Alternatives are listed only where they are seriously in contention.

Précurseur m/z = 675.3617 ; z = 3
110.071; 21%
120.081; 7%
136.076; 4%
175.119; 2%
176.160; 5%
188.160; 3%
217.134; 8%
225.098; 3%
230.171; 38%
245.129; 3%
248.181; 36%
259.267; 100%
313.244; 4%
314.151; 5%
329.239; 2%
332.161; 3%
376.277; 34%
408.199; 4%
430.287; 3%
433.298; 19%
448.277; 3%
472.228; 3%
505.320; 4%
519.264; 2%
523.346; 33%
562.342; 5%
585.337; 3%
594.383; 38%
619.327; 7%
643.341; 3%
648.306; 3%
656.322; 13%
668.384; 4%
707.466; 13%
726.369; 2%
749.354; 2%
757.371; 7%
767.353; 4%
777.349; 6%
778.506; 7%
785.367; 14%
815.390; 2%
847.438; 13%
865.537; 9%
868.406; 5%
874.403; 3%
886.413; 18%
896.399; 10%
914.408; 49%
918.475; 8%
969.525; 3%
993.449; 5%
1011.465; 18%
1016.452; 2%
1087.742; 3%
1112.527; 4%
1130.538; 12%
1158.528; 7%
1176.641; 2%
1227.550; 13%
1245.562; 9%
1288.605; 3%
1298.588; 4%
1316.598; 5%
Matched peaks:
b6: 914.408
y3: 594.383
tag ion: 230.171
y1: 376.277
y2: 523.346
immonium H: 110.071
a6: 886.413
b7: 1011.465
b5: 785.367
b9-H2O: 1227.550
b4: 656.322
y4: 707.466
a8: 1130.538
b6-H2O: 896.399
y6: 865.537
b9: 1245.562
int(PF-CO): 217.134
a5: 757.371
y5: 778.506
b8: 1158.528
immonium F: 120.081
b10: 1316.598
b7-H2O: 993.449
int(PFS-H2O): 314.151
b10-H2O: 1298.588
b5-H2O: 767.353
int(PF): 245.129
int(PFS): 332.161
a10: 1288.605
b13-H2O 2+: 815.390
Proposed peptide: [TMT6plex]-HSSDEEPFSALAFK[TMT6plex] as its M+1 isotope (strong)
Intensity explained: 60%
Bond coverage: 10 of 13
Measured neutral mass: 2023.063 Da (M+1 peak)
Stretches of unproven order: H1-D4

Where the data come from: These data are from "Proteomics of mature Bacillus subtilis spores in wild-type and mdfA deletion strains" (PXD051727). The biological material was derived from Bacillus subtilis PY79. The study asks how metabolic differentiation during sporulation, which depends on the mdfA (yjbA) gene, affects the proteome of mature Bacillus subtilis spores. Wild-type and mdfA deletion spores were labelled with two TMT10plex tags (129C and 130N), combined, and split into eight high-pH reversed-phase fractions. The sample: strain: PY79; material: mature spores; extract: high pH reversed-phase peptide fraction; fraction: 4. Proteolysis: trypsin. These spectra were measured on Orbitrap Fusion.